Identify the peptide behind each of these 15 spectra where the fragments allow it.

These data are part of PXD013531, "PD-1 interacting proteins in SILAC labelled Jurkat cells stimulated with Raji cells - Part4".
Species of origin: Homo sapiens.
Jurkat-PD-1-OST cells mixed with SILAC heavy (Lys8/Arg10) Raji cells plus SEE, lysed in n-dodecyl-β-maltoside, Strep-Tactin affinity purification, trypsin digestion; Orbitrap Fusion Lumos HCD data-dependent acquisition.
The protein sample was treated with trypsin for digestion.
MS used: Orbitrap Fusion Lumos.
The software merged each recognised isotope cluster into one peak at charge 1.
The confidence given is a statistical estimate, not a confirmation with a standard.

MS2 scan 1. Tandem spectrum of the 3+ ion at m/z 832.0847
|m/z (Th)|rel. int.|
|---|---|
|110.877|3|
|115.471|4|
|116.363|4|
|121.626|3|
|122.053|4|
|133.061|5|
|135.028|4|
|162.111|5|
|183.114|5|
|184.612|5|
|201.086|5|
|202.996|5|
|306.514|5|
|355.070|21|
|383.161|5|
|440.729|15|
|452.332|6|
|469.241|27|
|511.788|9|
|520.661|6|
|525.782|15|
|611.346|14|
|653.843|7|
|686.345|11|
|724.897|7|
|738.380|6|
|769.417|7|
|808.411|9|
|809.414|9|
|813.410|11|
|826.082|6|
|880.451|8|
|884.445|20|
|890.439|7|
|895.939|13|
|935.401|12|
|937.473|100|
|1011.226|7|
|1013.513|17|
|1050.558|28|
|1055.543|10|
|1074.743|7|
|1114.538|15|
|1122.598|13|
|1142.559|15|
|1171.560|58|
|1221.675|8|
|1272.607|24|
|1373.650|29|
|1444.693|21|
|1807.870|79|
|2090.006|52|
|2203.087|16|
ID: R[Label:13C(6)15N(4)]AAAASAAEAGIATTGTEDSDDALLK[Label:13C(6)15N(2)]
Posterior probability: 90%
Precursor error: +0.4 ppm
Cleavages seen: 11 of 25
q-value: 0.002
Protein match: 26S proteasome non-ATPase regulatory subunit 4 (PSMD4, P55036)
Measured neutral mass: 2493.232 Da
Peak assignments: y_4 452.332; y_7 769.417; y_8 884.445; y_10 1114.538; y_11 1171.560; y_12 1272.607; y_13 1373.650; y_14 1444.693; b_9 809.414; b_10 880.451; b_10++ 440.729; b_11 937.473; b_11++ 469.241; b_12 1050.558; b_12++ 525.782; parent-H2O+++ 826.082; internal AE 201.086

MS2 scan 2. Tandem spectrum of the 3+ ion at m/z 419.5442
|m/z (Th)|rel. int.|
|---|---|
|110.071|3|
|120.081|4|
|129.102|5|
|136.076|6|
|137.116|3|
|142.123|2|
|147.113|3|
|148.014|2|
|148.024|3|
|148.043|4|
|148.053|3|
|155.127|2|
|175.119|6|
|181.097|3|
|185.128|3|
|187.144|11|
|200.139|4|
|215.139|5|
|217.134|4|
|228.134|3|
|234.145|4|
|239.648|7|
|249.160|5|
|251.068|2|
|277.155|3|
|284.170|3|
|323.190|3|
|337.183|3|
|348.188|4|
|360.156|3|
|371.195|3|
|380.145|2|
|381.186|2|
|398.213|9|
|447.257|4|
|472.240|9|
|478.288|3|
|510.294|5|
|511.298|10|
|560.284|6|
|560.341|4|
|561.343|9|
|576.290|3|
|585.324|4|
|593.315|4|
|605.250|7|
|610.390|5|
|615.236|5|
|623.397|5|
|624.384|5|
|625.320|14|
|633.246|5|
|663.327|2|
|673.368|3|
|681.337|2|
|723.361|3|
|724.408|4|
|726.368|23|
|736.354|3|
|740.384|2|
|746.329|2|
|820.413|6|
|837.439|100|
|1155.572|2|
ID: TC[Carbamidomethyl]HSFIINEK[Label:13C(6)15N(2)]
Posterior probability: 90%
Precursor error: -0.2 ppm
Cleavages seen: 6 of 9
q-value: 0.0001
Measured neutral mass: 1255.611 Da
Peak assignments: y_1 155.127; y_2 284.170; y_3 398.213; y_4 511.298; y_5 624.384; y_9 1155.572; b_5 633.246; b_6 746.329; y_1-H2O 137.116; y_3-NH3 381.186; b_5-H2O 615.236; a_5 605.250; imm H 110.071; imm F 120.081

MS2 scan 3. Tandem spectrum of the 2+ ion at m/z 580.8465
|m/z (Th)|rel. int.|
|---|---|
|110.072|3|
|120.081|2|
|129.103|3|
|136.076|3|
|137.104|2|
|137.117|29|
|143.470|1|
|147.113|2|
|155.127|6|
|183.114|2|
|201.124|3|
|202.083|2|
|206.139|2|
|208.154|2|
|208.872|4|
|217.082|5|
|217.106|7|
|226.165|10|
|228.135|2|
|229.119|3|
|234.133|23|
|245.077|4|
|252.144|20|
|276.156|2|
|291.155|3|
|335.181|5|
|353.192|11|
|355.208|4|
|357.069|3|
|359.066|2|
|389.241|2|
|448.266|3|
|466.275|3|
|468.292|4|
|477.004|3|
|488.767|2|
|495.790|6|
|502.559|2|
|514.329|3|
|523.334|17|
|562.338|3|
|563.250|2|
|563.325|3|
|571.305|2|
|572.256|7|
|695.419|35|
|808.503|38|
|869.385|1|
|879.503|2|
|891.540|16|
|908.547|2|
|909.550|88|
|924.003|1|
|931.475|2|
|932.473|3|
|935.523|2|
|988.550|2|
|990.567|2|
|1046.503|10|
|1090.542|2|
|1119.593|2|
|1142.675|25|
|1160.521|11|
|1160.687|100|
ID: DK[Label:13C(6)15N(2)]TILNLEAK[Label:13C(6)15N(2)]
Posterior probability: 99%
Precursor error: +0.1 ppm
Cleavages seen: 8 of 9
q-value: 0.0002
Protein match: Inositol 1,4,5-triphosphate receptor associated 2 (IRAG2, Q12912)
Measured neutral mass: 1159.678 Da
Peak assignments: y_1 155.127; y_2 226.165; y_3 355.208; y_4 468.292; y_6 695.419; y_7 808.503; y_8 909.550; y_9++ 523.334; b_2 252.144; b_3 353.192; b_4 466.275; b_8 935.523; y_1-H2O 137.117; y_2-H2O 208.154; y_8-H2O 891.540; y_9-H2O++ 514.329; b_2-H2O 234.133; b_3-H2O 335.181; b_4-H2O 448.266; b_5-NH3 562.338; b_9-H2O 988.550; parent 1160.687; internal LN 228.135

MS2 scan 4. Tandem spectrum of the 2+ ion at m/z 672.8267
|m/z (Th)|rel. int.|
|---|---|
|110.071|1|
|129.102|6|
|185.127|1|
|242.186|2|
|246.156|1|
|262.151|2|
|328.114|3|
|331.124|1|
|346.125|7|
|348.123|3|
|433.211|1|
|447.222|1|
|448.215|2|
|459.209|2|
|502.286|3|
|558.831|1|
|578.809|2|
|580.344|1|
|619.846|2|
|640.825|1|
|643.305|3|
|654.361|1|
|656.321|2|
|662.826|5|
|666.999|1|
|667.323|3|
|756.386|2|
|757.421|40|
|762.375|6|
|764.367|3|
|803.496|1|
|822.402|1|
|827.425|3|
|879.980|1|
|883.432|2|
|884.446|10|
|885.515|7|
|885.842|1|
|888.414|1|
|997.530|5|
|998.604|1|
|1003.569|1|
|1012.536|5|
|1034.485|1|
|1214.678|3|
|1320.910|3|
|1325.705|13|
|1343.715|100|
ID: AEM[Oxidation]LGAINQESR[Label:13C(6)15N(4)]
Posterior probability: 85%
Precursor error: +0.7 ppm
Cleavages seen: 6 of 11
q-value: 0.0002
Protein match: Inositol 1,4,5-triphosphate receptor associated 2 (IRAG2, Q12912)
Measured neutral mass: 1343.639 Da
Peak assignments: y_1 185.127; y_5 643.305; y_6 756.386; y_7 827.425; y_8 884.446; y_9 997.530; b_3 348.123; parent-CH4SO++ 640.825

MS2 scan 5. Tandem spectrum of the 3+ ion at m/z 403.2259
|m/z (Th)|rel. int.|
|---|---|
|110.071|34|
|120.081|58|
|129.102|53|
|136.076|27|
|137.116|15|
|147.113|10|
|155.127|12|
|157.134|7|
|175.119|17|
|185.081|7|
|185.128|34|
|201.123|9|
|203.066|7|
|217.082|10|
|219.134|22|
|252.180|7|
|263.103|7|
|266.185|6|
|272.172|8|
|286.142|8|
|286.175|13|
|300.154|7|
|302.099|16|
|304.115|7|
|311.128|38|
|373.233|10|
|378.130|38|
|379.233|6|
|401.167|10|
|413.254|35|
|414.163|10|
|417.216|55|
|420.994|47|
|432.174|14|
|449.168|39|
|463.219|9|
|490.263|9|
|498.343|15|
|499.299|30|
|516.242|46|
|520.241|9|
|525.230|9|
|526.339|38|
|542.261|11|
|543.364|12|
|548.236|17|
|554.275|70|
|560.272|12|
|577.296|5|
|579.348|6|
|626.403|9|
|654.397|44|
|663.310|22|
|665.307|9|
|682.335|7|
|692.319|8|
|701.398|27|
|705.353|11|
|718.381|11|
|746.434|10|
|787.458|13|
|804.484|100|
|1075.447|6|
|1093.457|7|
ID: R[Label:13C(6)15N(4)]VFLQHMTR[Label:13C(6)15N(4)]
Posterior probability: 99%
Precursor error: +0.0 ppm
Cleavages seen: 7 of 8
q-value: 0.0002
Protein match: Endoplasmic reticulum metallopeptidase 1 (ERMP1, Q7Z2K6)
Measured neutral mass: 1206.656 Da
Peak assignments: y_1 185.128; y_2 286.175; y_3 417.216; y_4 554.275; y_5 682.335; b_2 266.185; b_3 413.254; b_4 526.339; b_5 654.397; y_5-NH3 665.307; a_4 498.343; a_5 626.403; imm H 110.071; imm F 120.081

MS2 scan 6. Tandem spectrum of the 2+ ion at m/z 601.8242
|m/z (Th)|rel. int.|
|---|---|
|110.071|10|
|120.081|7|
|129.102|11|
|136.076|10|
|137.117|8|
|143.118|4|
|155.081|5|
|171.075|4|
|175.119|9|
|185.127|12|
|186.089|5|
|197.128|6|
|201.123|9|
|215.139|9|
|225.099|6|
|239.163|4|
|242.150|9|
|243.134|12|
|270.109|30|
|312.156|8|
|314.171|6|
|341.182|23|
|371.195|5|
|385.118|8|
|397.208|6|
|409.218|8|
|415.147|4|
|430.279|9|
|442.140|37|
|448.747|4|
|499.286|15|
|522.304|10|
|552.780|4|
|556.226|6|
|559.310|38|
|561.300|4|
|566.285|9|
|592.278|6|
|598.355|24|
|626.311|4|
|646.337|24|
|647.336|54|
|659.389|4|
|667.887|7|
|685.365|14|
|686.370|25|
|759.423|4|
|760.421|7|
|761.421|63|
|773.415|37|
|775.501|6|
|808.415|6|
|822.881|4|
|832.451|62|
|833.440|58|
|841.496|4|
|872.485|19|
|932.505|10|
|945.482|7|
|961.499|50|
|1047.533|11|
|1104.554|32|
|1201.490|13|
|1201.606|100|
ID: GALEAYVQSVR[Label:13C(6)15N(4)]
Posterior probability: 99%
Precursor error: +0.7 ppm
Cleavages seen: 6 of 10
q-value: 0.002
Protein match: Conserved oligomeric Golgi complex subunit 5 (COG5, Q9UP83)
Measured neutral mass: 1201.634 Da
Peak assignments: y_1 185.127; y_4 499.286; y_5 598.355; y_6 761.421; y_7 832.451; y_8 961.499; b_3 242.150; b_4 371.195; internal ALE 314.171; imm Y 136.076

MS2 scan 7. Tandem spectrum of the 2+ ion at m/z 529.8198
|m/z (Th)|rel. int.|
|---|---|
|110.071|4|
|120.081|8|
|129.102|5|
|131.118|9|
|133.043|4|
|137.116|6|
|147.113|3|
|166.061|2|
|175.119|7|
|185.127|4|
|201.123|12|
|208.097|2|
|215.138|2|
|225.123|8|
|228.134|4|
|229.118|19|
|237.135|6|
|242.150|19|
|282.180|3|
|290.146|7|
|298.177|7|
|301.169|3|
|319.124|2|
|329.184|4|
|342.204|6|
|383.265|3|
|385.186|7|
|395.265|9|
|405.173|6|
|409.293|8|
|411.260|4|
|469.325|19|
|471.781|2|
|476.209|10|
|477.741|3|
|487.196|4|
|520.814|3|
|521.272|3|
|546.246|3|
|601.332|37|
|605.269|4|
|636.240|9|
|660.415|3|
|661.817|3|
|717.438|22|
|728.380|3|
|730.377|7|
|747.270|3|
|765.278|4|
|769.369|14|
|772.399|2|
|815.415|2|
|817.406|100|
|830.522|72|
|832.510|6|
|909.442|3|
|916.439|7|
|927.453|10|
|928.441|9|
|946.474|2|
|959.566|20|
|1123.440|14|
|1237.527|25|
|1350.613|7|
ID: VELGEK[Label:13C(6)15N(2)]PLR[Label:13C(6)15N(4)]
Posterior probability: 99%
Precursor error: -0.0 ppm
Cleavages seen: 6 of 8
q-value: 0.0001
Protein match: Extended synaptotagmin-1 (ESYT1, Q9BSJ8)
Measured neutral mass: 1057.625 Da
Peak assignments: y_1 185.127; y_3 395.265; y_5 660.415; y_6 717.438; y_7 830.522; y_8 959.566; b_2 229.118; b_3 342.204; a_2 201.123; parent-H2O++ 520.814

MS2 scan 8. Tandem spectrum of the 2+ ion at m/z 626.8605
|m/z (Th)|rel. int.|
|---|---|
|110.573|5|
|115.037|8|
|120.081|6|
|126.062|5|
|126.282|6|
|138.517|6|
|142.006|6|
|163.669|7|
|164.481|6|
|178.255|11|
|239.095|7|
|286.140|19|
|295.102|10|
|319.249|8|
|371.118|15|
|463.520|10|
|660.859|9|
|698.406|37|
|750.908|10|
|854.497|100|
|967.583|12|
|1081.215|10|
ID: GDLIGVVEALTR[Label:13C(6)15N(4)]
Posterior probability: 85%
Precursor error: +0.2 ppm
Cleavages seen: 3 of 11
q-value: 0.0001
Protein match: Patatin-like phospholipase domain-containing protein 6 (PNPLA6, Q8IY17)
Measured neutral mass: 1251.706 Da
Peak assignments: y_6 698.406; y_8 854.497; y_9 967.583; b_3 286.140

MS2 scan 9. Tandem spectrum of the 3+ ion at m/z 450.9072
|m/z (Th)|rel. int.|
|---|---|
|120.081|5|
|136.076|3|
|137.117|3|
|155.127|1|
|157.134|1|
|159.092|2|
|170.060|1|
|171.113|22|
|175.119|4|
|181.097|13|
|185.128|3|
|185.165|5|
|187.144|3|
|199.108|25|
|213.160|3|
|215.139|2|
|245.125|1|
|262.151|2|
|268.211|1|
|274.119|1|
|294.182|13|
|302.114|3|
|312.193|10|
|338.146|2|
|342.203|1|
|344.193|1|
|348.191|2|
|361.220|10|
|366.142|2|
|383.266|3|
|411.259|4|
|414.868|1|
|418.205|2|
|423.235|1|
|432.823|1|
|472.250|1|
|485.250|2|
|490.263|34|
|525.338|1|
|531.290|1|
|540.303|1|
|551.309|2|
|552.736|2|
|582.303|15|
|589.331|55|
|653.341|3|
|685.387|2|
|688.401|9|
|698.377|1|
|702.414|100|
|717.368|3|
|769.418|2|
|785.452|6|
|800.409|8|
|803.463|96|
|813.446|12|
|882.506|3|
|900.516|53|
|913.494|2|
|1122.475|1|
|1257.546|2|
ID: K[Label:13C(6)15N(2)]DWLFAPHYR[Label:13C(6)15N(4)]
Posterior probability: 90%
Precursor error: -0.1 ppm
Cleavages seen: 7 of 9
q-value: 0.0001
Protein match: 26S proteasome non-ATPase regulatory subunit 6 (PSMD6, Q15008)
Measured neutral mass: 1349.700 Da
Peak assignments: y_1 185.128; y_2 348.191; y_3 485.250; y_4 582.303; y_5 653.341; y_6 800.409; y_7 913.494; b_4 551.309; b_5 698.377; b_6 769.418; imm F 120.081; imm Y 136.076; imm W 159.092

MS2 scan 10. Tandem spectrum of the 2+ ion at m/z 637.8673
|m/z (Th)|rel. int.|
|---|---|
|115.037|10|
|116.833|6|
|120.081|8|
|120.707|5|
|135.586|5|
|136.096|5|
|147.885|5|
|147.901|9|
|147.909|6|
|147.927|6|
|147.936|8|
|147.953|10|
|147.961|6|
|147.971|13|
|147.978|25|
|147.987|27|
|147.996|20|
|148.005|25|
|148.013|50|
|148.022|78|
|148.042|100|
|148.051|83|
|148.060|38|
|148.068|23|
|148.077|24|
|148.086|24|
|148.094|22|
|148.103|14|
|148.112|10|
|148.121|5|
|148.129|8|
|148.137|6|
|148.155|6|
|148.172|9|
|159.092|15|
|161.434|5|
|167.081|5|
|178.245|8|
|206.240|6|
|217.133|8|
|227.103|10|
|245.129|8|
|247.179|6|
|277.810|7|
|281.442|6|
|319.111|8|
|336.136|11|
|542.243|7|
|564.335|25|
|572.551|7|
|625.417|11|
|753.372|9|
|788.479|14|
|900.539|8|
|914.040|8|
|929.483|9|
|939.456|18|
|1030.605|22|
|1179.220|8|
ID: FPELYPFLLK[Label:13C(6)15N(2)]
Posterior probability: 60%
Measured neutral mass: 1273.720 Da
Peak assignments: y_5 625.417; y_6 788.479; y_8 1030.605; y_9++ 564.335; b_2 245.129; a_2 217.133; imm F 120.081

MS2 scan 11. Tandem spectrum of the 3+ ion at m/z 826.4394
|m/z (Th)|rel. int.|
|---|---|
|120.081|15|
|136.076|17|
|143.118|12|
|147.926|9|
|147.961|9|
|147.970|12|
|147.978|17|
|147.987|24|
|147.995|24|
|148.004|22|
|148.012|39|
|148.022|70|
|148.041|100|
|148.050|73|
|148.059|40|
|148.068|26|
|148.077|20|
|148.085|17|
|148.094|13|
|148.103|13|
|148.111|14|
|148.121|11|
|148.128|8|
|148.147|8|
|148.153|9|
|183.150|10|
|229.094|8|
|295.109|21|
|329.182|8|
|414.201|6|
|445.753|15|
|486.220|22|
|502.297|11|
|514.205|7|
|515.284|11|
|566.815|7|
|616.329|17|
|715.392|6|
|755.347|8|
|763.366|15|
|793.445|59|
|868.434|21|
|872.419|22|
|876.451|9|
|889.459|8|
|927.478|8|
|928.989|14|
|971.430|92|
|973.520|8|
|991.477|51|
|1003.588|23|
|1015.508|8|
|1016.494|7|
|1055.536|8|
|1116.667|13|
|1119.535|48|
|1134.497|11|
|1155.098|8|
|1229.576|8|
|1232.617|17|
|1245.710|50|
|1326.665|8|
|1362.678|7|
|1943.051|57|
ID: TLR[Label:13C(6)15N(4)]DPSLPLLELQDIM[Oxidation]TSVSGR[Label:13C(6)15N(4)]
Posterior probability: 90%
Precursor error: -5.9 ppm
Cleavages seen: 12 of 21
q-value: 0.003
Protein match: Acetyl-CoA carboxylase 1 (ACACA, Q13085)
Measured neutral mass: 2476.296 Da
Peak assignments: y_3 329.182; y_5 515.284; y_6 616.329; y_7 763.366; y_8 876.451; y_9 991.477; y_10 1119.535; y_11 1232.617; b_7 793.445; b_8++ 445.753; b_9 1003.588; b_9++ 502.297; b_10 1116.667; b_11 1245.710; y_9-CH4SO 927.478; y_10-CH4SO 1055.536; b_17-NH3++ 973.520; internal ELQD 486.220

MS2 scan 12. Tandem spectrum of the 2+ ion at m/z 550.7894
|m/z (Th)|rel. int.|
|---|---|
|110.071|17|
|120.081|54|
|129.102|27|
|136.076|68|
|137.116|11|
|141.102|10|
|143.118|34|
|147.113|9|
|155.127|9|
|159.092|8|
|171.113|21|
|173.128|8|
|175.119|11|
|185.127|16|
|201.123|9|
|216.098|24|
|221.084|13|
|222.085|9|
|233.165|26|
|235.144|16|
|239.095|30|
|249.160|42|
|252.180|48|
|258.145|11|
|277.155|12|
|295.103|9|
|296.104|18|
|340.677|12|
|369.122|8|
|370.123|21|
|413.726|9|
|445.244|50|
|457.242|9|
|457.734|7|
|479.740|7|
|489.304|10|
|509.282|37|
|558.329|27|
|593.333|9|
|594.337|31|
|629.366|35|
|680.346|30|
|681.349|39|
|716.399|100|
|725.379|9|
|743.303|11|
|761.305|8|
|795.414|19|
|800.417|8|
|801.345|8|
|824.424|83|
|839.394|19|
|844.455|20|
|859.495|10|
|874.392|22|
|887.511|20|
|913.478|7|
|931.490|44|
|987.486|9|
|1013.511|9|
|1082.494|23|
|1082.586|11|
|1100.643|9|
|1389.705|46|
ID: LYSLDPEQK[Label:13C(6)15N(2)]
Posterior probability: 55%
Measured neutral mass: 1099.564 Da
Peak assignments: y_1 155.127; y_4 509.282; y_7 824.424; y_8 987.486; b_2 277.155; y_1-H2O 137.116; a_2 249.160; imm Y 136.076

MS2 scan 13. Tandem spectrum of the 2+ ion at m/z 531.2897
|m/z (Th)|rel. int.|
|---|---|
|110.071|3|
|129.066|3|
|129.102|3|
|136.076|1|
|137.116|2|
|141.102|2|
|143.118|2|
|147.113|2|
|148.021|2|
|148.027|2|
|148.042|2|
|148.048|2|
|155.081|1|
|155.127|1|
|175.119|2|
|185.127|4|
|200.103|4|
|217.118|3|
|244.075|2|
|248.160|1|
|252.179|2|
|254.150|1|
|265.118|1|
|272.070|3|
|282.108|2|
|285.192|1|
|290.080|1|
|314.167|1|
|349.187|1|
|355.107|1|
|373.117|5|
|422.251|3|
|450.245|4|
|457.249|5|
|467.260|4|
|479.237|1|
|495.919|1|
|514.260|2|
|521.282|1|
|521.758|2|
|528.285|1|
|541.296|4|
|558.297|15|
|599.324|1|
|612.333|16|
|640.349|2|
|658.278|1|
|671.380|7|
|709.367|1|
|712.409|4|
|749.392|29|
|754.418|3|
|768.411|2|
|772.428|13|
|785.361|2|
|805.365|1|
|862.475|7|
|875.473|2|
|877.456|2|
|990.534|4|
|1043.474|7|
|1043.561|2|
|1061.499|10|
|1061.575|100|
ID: AGALHAQVER[Label:13C(6)15N(4)]
Posterior probability: 99%
Precursor error: -0.4 ppm
Cleavages seen: 8 of 9
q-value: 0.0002
Protein match: Myb-binding protein 1A (MYBBP1A, Q9BQG0)
Measured neutral mass: 1060.565 Da
Peak assignments: y_1 185.127; y_2 314.167; y_4 541.296; y_5 612.333; y_6 749.392; y_7 862.475; y_8++ 467.260; y_9 990.534; b_2 129.066; b_3 200.103; b_5 450.245; b_6 521.282; b_9 877.456; a_5 422.251; parent 1061.575; imm H 110.071

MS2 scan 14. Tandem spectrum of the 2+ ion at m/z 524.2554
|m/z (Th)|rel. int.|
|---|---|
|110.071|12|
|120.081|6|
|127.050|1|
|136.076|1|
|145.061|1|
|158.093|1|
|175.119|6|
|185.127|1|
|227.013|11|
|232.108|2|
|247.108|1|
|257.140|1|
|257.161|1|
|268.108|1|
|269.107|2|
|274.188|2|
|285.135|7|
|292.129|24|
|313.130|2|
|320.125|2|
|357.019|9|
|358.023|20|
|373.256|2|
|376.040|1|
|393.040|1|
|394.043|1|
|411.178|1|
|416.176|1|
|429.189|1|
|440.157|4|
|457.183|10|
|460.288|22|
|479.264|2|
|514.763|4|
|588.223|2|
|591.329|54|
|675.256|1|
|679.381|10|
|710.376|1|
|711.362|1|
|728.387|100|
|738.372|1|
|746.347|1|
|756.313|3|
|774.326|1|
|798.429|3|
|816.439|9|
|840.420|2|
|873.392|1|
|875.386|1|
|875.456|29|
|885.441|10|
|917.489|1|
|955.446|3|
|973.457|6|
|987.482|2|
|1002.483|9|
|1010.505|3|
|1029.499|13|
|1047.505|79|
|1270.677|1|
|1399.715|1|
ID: [Carbamidomethyl]-DFHMSVVR
Posterior probability: 75%
Could also be: D[Carbamidomethyl]FHMSVVR (15%)
Protein match: Programmed cell death protein 1 (PDCD1, Q15116)
Measured neutral mass: 1046.496 Da
Peak assignments (top candidate): y_1 175.119; y_2 274.188; y_3 373.256; y_4 460.288; y_5 591.329; y_6 728.387; y_7 875.456; b_2 320.125; b_3 457.183; b_4 588.223; b_5 675.256; b_6 774.326; b_7 873.392; y_1-NH3 158.093; y_2-NH3 257.161; y_6-H2O 710.376; y_6-NH3 711.362; b_6-H2O 756.313; a_1 145.061; a_2 292.129; a_3 429.189; parent 1047.505; internal FH-CO 257.140; internal HM 269.107; internal FH 285.135; internal FHM 416.176; imm H 110.071; imm F 120.081

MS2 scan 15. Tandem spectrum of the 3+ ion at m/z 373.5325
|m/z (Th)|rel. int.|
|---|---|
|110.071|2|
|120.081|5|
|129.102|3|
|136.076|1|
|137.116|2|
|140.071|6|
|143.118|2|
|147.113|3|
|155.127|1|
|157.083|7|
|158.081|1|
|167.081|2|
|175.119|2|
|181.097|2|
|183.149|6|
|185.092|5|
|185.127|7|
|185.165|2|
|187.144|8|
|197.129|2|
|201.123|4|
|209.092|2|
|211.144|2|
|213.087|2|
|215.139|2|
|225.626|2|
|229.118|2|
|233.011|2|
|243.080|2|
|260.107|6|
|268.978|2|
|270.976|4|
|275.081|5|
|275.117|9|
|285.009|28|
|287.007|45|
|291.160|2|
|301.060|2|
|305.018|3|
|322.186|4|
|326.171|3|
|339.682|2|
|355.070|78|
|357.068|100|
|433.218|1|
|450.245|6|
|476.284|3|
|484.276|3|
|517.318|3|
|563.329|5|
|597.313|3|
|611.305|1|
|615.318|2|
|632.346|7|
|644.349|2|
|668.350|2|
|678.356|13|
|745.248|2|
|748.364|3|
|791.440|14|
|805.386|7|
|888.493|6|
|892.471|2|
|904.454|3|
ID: ETPLDLQHR[Label:13C(6)15N(4)]
Posterior probability: 90%
Precursor error: +0.1 ppm
Cleavages seen: 7 of 8
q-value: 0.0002
Protein match: Chitobiosyldiphosphodolichol beta-mannosyltransferase (ALG1, Q9BT22)
Measured neutral mass: 1117.576 Da
Peak assignments: y_1 185.127; y_2 322.186; y_3 450.245; y_3++ 225.626; y_4 563.329; y_5 678.356; y_5++ 339.682; y_6 791.440; y_7 888.493; y_3-NH3 433.218; b_2-H2O 213.087; imm H 110.071